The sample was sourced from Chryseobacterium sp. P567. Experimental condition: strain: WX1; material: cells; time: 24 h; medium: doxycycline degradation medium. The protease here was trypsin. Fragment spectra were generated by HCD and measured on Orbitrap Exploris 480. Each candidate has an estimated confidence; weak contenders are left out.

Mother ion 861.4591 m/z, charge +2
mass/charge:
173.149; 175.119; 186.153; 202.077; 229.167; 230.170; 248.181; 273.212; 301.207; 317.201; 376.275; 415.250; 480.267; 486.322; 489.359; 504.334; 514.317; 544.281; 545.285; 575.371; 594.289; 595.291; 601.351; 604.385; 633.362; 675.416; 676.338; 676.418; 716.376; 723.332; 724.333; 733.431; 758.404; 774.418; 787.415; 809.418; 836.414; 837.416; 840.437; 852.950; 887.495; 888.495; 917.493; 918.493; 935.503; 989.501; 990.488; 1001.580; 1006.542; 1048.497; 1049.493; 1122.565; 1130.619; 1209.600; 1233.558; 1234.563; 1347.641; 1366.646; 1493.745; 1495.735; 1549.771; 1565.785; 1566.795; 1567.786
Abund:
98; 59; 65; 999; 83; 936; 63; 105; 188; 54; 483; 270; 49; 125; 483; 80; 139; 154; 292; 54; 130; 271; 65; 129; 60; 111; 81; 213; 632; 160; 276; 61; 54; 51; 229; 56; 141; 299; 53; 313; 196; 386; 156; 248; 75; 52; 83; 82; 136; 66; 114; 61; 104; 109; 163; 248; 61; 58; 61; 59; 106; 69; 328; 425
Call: (tmt)-ANVSDAW(ox)EDIK(tmt), highly likely, 90%
Modified residues: a TMT 6/10/11-plex tag on the N-terminus, oxidation on W7 and a TMT 6/10/11-plex tag on K11; Calculated mass: 1720.9038 Da; Precursor mass error: -0.1 ppm; Bond coverage: 10 of 10; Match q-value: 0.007; Measured neutral mass: 1720.904 Da
Explained peaks:
- y1, 376.275
- y2, 489.359
- y3, 604.385
- y4, 733.431
- y5, 935.503
- y6, 1006.542
- b1, 301.207
- b2, 415.250
- b3, 514.317
- b4, 601.351
- b5, 716.376
- b6, 787.415
- b9, 1233.558
- y5-H2O, 917.493
- a1, 273.212
- a3, 486.322
- p-NH3^2, 852.950
- tag ion, 230.170
- b9 iso1, 1234.563